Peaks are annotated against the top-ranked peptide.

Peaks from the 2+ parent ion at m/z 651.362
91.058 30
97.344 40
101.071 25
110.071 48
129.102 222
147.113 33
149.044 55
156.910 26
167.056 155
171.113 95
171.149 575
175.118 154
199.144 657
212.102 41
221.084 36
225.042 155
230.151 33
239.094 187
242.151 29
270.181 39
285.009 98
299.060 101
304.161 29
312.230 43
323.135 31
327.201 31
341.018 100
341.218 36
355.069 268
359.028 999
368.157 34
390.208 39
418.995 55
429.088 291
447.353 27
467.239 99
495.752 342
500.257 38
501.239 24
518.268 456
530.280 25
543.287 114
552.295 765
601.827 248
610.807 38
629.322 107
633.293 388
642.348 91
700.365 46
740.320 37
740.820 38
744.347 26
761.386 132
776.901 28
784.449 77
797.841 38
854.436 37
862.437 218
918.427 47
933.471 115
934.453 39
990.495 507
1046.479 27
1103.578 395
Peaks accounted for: y1 +R (175.118), y4 +GGT (390.208), y5 +Q (518.268), y6 +D (633.293), y7 +K (761.386), y8 +T (862.437), y9 +A (933.471), y9^2 (467.239), y10 +G (990.495), y10^2 (495.752), y11 +L (1103.578), y11^2 (552.295), y12^2 +V (601.827), b2 +VV (199.144), b3 +L (312.230), b8 (784.449), y5-H2O (500.257), y5-NH3 (501.239), y11-H2O^2 (543.287), a2 (171.149), internal LG (171.113), internal TK (230.151), internal LGA (242.151), internal VLG (270.181), internal VLGA (341.218), imm. Q (101.071)
Proposed peptide: VVLGATKDQGGTR, 99%
Molecular formula: C54H96N18O19; Theoretical neutral mass: 1300.7099 Da; Intensity explained: 60%; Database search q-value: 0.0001; Protein match: Corrinoid/iron-sulfur protein small subunit (acsD, Q07341); Residues: 17-29; Taxon: Moorella thermoacetica; Neutral mass: 1300.709 Da; Order not fixed by the main ion series: G10-T12

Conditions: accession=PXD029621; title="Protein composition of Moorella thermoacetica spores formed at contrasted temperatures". The sample was obtained from Moorella thermoacetica ATCC 39073. Experimental condition: strain: ATCC 39073; material: spores; treatment: sporulation at 55 °C; medium: meat liver agar; extract: total spore protein extract. The protein sample was treated with trypsin for digestion. The mass spectrometer used was Exactive Plus, with HCD as the fragmentation method.